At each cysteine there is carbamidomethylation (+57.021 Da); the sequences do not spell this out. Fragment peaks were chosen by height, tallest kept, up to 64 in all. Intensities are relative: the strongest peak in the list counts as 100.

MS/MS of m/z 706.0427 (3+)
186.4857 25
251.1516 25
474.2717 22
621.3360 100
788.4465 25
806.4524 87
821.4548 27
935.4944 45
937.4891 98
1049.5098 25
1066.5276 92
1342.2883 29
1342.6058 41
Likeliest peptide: LHGLIGTNMIMNSIFGLER - high, 90%
Monoisotopic mass: 2115.0969 Da
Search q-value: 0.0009
Protein: Cyclic di-AMP receptor B (darB, O31698)
Location: 57-75
Organism: Bacillus subtilis
Neutral mass: 2115.106 Da
Ions assigned:
m/z 621.3360: y5
m/z 937.4891: b9
m/z 1066.5276: y9
m/z 806.4524: b8
m/z 935.4944: y8
m/z 821.4548: y7
m/z 251.1516: b2
m/z 1049.5098: y9-NH3
m/z 788.4465: b8-H2O
m/z 474.2717: y4

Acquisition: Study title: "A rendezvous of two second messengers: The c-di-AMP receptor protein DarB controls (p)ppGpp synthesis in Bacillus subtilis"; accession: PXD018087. Organism: Bacillus subtilis subsp. subtilis str. 168. Experimental condition: strain: 168; material: affinity pull-down eluate; extract: SDS-PAGE gel band, in-gel trypsin digest. Protein cleavage by trypsin. Fragmentation was carried out by HCD.